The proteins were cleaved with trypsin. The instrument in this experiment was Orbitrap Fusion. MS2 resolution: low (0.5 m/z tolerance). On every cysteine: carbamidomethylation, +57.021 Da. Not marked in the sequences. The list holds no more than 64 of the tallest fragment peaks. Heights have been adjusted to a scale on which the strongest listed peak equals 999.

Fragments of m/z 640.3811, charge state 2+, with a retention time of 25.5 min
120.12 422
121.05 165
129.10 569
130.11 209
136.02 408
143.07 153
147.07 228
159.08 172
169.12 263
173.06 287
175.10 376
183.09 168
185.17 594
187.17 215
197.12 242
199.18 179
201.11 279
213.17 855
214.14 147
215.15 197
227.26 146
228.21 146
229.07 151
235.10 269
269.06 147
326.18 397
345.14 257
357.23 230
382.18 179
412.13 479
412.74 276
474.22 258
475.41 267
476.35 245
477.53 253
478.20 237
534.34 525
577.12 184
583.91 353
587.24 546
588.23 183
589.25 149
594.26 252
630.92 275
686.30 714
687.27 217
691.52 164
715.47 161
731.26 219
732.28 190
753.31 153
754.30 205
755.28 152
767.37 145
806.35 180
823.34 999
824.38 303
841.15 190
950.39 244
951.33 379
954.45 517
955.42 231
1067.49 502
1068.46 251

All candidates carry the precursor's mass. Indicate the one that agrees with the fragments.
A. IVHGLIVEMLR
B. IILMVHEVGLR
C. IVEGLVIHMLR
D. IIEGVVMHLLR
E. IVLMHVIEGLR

Which one? E, IVLMHVIEGLR.

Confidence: 99%
Marked peaks:
- 175.10: y1+
- 185.17: a2+
- 213.17: b2+
- 326.18: b3+
- 345.14: y3+
- 412.13: y7++
- 474.22: y4+
- 534.34: y9++
- 583.91: y10++
- 587.24: y5+
- 588.23: y5+ M+1
- 594.26: b5+
- 686.30: y6+
- 687.27: y6+ M+1
- 806.35: b7+ or y7-NH3+
- 823.34: y7+
- 824.38: y7+ M+1
- 954.45: y8+
- 955.42: y8+ M+1
- 1067.49: y9+
- 1068.46: y9+ M+1